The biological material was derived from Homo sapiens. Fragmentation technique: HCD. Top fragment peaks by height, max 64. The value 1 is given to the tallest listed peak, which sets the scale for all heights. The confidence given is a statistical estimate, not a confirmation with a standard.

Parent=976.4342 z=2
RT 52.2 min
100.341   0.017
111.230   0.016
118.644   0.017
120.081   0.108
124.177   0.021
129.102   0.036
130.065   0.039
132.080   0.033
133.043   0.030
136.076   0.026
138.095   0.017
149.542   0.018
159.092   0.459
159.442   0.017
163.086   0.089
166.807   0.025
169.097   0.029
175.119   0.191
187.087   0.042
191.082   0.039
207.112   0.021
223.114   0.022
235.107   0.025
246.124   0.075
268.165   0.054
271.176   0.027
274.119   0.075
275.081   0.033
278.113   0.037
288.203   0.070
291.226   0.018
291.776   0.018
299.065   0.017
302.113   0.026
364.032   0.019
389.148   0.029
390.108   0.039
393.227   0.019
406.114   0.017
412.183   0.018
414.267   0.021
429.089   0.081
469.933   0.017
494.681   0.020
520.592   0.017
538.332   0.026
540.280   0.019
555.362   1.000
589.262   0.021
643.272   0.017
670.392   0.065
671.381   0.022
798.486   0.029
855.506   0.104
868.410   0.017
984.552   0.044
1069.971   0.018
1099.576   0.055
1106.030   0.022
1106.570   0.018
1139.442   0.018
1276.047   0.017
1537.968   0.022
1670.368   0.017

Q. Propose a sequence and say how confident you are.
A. [Carbamyl]-FSWDNC[Carbamidomethyl]DEGKDPAVIR
Certainty: 99%

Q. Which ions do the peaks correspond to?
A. y1 (175.119), y2 (288.203), y5 (555.362), y6 (670.392), y7 (798.486), y8 (855.506), y9 (984.552), y10 (1099.576), b1 (191.082), b2 (278.113), y2-NH3 (271.176), y5-NH3 (538.332), a1 (163.086), int(PA) (169.097), int(SW-CO) (246.124), int(PAV) (268.165), int(SW) (274.119), int(NC[Carbamidomethyl]) (275.081), int(WD) (302.113), int(SWD) (389.148), int(DNC[Carbamidomethyl]) (390.108), imm. F (120.081), imm. C(cam) (133.043), imm. W (159.092)